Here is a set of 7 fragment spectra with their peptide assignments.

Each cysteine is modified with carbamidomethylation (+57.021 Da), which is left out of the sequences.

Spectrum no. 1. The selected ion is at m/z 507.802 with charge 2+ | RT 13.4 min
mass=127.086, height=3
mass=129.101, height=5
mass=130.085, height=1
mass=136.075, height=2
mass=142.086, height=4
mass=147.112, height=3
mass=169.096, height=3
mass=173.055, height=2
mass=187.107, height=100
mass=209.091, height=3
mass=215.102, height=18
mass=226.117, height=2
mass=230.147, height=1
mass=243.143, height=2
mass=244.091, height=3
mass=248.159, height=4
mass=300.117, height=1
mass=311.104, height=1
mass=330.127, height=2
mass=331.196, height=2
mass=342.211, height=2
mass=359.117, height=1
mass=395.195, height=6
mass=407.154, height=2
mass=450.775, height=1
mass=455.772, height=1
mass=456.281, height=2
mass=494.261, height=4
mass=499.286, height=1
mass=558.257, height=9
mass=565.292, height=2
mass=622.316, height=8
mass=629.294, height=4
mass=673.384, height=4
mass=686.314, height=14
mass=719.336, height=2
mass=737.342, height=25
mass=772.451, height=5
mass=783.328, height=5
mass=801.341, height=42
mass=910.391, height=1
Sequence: NKVVQDAIK
Est. probability: 90%
Interpreted peaks: 129.101: y1-H2O, 130.085: y1-NH3, 147.112: y1, 226.117: b2-NH3, 243.143: b2, 342.211: b3, 450.775: y8^2, 499.286: precursor-NH3^2, 673.384: y6, 772.451: y7

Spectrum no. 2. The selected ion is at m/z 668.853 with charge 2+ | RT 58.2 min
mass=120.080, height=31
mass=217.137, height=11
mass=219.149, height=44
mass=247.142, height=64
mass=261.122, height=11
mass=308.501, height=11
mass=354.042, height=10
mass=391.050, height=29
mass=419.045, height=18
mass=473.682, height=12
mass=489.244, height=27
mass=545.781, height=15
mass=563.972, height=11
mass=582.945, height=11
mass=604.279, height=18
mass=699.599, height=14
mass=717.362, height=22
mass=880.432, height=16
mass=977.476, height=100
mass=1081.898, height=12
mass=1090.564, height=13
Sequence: VFLPYLNEWR
Est. probability: 99%
Interpreted peaks: 120.080: immonium F, 219.149: a2, 247.142: b2, 261.122: internal PY, 489.244: y7^2, 545.781: y8^2, 604.279: y4, 717.362: y5, 880.432: y6, 977.476: y7, 1090.564: y8

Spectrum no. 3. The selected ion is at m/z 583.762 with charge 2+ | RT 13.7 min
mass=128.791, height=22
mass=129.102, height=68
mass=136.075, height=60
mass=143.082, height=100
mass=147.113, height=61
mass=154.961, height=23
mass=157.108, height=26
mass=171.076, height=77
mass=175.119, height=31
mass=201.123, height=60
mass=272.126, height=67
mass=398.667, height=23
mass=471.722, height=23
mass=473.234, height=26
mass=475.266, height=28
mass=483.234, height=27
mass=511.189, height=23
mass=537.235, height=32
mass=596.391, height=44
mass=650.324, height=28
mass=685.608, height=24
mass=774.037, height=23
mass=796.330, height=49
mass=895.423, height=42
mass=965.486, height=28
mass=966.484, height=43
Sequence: AAEVCVM[+15.9949]ENK
Est. probability: 99%
Interpreted peaks: 129.102: y1-H2O, 143.082: b2, 147.113: y1, 272.126: b3, 398.667: y6^2, 473.234: y4-CH4SO, 537.235: y4, 796.330: y6

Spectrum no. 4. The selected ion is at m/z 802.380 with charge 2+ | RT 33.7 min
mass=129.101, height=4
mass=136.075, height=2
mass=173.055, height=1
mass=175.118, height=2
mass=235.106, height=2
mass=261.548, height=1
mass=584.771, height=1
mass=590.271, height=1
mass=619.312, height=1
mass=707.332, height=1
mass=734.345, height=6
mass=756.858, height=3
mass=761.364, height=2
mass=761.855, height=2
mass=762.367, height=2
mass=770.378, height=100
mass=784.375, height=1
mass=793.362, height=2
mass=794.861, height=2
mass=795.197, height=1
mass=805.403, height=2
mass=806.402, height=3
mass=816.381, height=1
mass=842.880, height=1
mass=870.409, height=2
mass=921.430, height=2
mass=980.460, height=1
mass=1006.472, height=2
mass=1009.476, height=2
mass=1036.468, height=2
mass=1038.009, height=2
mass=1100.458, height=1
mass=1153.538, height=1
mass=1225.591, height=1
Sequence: YALRDDVFSSAM[+15.9949]GR
Est. probability: 90%
Interpreted peaks: 136.075: immonium Y, 175.118: y1, 235.106: b2, 619.312: b5, 734.345: b6, 770.378: precursor-CH4SO^2, 793.362: precursor-H2O^2, 816.381: b7-NH3, 870.409: y8, 921.430: y9-CH4SO, 1036.468: y10-CH4SO, 1100.458: y10

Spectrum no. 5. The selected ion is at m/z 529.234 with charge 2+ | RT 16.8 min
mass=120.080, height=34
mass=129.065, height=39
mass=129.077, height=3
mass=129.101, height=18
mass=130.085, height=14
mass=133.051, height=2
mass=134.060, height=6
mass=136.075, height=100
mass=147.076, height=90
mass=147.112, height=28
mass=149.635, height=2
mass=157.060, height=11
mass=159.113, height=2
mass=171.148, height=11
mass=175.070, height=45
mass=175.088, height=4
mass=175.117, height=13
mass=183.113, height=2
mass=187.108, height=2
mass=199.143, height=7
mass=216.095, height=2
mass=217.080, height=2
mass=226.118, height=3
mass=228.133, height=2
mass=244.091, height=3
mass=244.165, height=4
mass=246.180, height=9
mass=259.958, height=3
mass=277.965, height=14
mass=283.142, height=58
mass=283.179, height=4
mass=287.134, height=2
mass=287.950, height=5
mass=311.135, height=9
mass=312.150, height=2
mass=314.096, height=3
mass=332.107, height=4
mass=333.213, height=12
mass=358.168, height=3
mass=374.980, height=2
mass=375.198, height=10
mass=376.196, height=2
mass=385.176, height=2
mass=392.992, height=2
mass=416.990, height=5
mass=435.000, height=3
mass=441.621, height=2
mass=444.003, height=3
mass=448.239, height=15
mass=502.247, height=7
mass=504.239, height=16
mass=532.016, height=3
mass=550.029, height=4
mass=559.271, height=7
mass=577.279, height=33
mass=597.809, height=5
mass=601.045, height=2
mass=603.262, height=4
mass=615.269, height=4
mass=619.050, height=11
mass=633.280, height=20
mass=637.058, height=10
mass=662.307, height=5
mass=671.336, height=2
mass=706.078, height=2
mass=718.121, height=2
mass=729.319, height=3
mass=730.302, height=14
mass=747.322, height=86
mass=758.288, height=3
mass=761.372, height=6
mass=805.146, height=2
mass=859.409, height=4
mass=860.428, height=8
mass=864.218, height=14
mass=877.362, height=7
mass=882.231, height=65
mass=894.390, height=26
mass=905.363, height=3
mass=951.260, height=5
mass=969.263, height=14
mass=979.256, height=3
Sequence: YFNEEAER
Est. probability: 99%
Interpreted peaks: 120.080: immonium F, 136.075: immonium Y, 175.117: y1, 283.142: a2, 287.134: y2-NH3, 311.135: b2, 358.168: y3-NH3, 375.198: y3, 504.239: y4, 615.269: y5-H2O, 633.280: y5, 729.319: y6-H2O, 730.302: y6-NH3, 747.322: y6, 877.362: y7-NH3, 894.390: y7

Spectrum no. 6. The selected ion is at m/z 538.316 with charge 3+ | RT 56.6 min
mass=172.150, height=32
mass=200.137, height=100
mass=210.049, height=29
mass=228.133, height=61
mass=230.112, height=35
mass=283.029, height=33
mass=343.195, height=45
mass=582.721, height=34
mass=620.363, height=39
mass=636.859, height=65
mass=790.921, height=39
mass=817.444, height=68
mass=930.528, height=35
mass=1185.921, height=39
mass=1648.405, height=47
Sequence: NLITQLLQVDATKR
Est. probability: 90%
Interpreted peaks: 200.137: a2, 228.133: b2, 230.112: internal TQ, 343.195: internal ITQ, 636.859: y11^2, 817.444: y7, 930.528: y8

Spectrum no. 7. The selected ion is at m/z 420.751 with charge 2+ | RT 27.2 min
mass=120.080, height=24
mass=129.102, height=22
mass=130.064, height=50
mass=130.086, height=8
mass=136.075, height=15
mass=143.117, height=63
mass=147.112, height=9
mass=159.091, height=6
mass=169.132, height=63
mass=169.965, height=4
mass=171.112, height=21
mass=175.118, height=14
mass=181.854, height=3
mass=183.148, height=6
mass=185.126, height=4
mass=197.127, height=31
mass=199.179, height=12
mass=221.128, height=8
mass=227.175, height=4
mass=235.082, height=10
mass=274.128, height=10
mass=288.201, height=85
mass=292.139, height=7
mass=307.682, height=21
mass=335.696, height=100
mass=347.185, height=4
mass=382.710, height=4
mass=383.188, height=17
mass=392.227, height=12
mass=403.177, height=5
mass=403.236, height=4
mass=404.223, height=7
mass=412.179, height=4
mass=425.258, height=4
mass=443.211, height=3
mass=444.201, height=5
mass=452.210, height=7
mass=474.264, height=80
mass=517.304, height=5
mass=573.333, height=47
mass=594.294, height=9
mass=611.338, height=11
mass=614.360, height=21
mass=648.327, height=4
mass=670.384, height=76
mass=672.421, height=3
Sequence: AVPVADLR
Est. probability: 99%
Interpreted peaks: 143.117: a2, 169.132: internal VP-CO, 171.112: b2, 175.118: y1, 197.127: internal VP, 288.201: y2, 335.696: y6^2, 383.188: internal PVAD, 474.264: y4, 573.333: y5, 670.384: y6

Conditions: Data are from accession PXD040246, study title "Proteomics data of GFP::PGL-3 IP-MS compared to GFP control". This one is from Caenorhabditis elegans. Conditions of this sample: material: embryos; treatment: heat stress (26 °C); extract: GFP-Trap immunoprecipitation. Proteolysis was carried out with trypsin. Acquisition: HCD on Orbitrap Exploris 480.